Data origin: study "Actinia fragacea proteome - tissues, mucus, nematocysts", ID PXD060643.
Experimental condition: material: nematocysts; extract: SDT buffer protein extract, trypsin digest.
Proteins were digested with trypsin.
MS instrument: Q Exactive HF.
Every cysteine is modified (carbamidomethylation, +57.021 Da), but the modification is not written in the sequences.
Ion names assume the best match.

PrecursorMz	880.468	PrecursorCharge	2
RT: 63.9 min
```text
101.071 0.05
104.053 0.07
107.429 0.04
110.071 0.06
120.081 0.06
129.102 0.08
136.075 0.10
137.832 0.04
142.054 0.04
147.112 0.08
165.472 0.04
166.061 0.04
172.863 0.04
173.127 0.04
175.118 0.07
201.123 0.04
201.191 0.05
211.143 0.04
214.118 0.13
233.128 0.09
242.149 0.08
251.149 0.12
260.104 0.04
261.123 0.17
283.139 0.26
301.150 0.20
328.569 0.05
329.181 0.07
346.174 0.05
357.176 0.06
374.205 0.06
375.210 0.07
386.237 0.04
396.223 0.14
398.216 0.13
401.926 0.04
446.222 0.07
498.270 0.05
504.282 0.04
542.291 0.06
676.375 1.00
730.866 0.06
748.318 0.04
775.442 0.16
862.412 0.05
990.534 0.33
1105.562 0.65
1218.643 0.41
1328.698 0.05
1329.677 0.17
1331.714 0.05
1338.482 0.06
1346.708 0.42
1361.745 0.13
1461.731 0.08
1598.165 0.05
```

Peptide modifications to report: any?
Modifications to report: none.

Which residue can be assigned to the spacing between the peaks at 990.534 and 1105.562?
For a gap of 115.028, the match is aspartate (D), with residue mass 115.027.

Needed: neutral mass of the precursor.
That works out to 1758.921 Da: (m/z − 1.00728) × 2.

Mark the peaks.
175.118 (y1 +R), 676.375 (y6), 775.442 (y7 +V), 990.534 (y9 +SQ), 1105.562 (y10 +D), 1218.643 (y11 +I), 1346.708 (y12 +Q), 214.118 (b2 +VN), 301.150 (b3 +S), 542.291 (b5 +IQ), 1328.698 (y12-H2O), 1329.677 (y12-NH3), 283.139 (b3-H2O), 396.223 (b4-H2O), 173.127 (SI-CO internal), 201.123 (SI internal), 242.149 (IQ internal), 329.181 (SIQ internal), 357.176 (QID internal), 101.071 (Q immonium), 120.081 (F immonium)

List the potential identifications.
1. VNSIQIDSQVPGSIFR (0.99)

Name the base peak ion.
m/z 676.375 = y6; the last 6 residues (PGSIFR), charge 1+.

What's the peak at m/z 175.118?
The ion at m/z 175.118 is y1, corresponding to the last residue (R), charge 1+.

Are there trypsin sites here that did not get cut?
No missed sites.